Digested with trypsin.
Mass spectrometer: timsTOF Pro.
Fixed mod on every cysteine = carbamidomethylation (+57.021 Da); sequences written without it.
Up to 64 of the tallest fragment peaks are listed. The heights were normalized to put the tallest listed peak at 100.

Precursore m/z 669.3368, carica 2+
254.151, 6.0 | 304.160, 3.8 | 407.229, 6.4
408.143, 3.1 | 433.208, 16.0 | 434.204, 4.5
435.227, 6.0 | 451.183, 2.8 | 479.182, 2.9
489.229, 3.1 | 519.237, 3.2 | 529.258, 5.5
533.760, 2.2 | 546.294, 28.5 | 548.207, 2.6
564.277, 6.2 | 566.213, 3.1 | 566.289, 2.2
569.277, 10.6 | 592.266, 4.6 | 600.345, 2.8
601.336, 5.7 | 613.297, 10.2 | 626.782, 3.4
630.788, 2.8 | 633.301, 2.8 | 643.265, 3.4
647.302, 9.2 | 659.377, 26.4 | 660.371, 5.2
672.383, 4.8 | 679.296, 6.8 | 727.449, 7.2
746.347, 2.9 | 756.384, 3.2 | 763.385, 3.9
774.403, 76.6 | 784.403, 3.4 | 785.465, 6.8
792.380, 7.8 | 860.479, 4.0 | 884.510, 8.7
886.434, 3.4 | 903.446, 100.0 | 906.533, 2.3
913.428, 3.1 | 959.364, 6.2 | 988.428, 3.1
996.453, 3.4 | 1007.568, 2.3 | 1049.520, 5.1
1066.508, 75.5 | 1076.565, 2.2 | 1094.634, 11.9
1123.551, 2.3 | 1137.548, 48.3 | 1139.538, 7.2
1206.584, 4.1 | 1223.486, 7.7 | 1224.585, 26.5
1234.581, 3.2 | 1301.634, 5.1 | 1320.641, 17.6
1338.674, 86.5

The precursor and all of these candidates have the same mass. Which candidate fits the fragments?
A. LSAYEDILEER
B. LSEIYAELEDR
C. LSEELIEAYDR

Choose A, LSAYEDILEER. A count of matched b and y ions gives 15 for A, 3 for B and 3 for C.

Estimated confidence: 0.99
Fragment matches:
b3-H2O 254.151
y2 304.160
a4 407.229
internal YED 408.143
y3 433.208
b4 435.227
internal SAYE 451.183
internal AYED 479.182
y4-NH3 529.258
y8^2 533.760
y4 546.294
b5 564.277
y9^2 569.277
y5 659.377
b6 679.296
y6-H2O 756.384
y6 774.403
b7 792.380
y7 903.446
y8 1066.508
y9 1137.548
y10-H2O 1206.584
y10 1224.585